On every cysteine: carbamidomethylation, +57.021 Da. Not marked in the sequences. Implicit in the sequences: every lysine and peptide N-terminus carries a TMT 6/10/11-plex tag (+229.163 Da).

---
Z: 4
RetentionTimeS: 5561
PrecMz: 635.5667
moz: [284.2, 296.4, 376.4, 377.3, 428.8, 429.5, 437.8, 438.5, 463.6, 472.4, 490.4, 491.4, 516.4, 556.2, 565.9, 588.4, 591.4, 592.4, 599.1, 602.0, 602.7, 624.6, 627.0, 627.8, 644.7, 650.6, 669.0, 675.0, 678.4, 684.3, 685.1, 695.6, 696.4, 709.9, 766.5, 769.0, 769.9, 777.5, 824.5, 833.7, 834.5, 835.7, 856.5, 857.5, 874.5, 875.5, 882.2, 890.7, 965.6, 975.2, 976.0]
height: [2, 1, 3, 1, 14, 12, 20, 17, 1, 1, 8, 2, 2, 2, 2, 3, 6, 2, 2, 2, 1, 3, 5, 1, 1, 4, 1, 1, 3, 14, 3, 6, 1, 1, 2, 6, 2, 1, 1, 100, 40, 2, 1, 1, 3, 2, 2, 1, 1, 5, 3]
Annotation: 376.4 = y1, 490.4 = y2, 591.4 = y3, 874.5 = y5, 437.8 = y5²⁺, 565.9 = b8²⁺, 695.6 = b11²⁺, 769.0 = b12²⁺, 833.7 = b13²⁺, 975.2 = b15²⁺, 428.8 = y5-H2O²⁺, 588.4 = a3, 491.4 = y2 13C, 592.4 = y3 13C, 875.5 = y5 13C
Hits:
  DRDDNSVVGSDFEPWTNK (prob. 99%)
Modifications: only the fixed ones
Chemical formula: C104[13C]8H169N27[15N]2O38
Explained intensity: 56%
Backbone bonds with an ion: 7 of 17
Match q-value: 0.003
Source protein: VPS35 endosomal protein-sorting factor-like (VPS35L, Q7Z3J2)
Residues: 103-120
Order not shown by the fragments: D1-V8, G9-D11, P14-W15

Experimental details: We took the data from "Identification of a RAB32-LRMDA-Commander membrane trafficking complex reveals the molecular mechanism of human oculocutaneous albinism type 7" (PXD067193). organism=Homo sapiens. The digesting enzyme was trypsin. Fragmentation type: CID. Fragment masses are of low resolution, good to about 0.5 m/z.